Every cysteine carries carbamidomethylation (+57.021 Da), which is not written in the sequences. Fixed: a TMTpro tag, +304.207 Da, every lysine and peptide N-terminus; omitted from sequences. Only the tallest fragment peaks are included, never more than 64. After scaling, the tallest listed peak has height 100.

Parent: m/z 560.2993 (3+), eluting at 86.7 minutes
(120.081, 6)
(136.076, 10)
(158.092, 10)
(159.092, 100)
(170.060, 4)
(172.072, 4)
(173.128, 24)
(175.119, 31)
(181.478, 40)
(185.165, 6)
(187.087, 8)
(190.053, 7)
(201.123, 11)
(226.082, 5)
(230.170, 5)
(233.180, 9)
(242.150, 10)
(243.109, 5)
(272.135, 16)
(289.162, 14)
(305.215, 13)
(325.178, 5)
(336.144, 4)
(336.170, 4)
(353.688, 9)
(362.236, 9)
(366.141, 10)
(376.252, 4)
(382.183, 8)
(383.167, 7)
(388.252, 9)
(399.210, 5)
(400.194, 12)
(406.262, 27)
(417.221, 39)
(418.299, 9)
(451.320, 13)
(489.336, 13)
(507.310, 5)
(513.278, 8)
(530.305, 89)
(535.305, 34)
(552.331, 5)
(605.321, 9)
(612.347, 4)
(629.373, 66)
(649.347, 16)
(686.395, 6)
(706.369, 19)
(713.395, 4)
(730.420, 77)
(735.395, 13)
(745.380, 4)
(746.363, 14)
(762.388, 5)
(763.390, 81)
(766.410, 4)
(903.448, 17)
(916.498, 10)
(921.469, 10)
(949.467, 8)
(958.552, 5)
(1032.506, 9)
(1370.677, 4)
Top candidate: TENGGWTVIQNR
Assignment confidence: secure, 99%
Matched intensity: 75%; Bond coverage: 11 of 11; Order not shown by the fragments: none
Marked peaks:
| m/z | ion |
|---|---|
| 159.092 | imm(W) |
| 530.305 | y4 |
| 763.390 | b5 |
| 730.420 | y6 |
| 629.373 | y5 |
| 417.221 | y3 |
| 535.305 | b2 |
| 175.119 | y1 |
| 406.262 | b1 |
| 173.128 | int TV-CO |
| 706.369 | b4 |
| 272.135 | y2-NH3 |
| 649.347 | b3 |
| 289.162 | y2 |
| 746.363 | b5-NH3 |
| 305.215 | intact tag |
| 735.395 | a5 |
| 400.194 | y3-NH3 |
| 201.123 | int TV |
| 242.150 | int IQ |
| 921.469 | a6 |
| 158.092 | y1-NH3 |
| 916.498 | y7 |
| 1032.506 | b7-H2O |
| 513.278 | y4-NH3 |
| 949.467 | b6 |
| 243.109 | int QN |
| 399.210 | y3-H2O |
| 507.310 | a2 |
| 745.380 | b5-H2O |
| 713.395 | y6-NH3 |
| 172.072 | int NG |
| 612.347 | y5-NH3 |

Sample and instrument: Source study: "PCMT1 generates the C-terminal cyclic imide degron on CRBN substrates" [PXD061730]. The study's record names Homo sapiens and Mus musculus. Experimental condition: run type: fraction series; material: hippocampus; tmt channels: wild type and Crbn knockout mice (4 each); fraction: 7. Proteolytic enzyme: trypsin. The instrument in this experiment was Orbitrap Eclipse; ions were fragmented by HCD.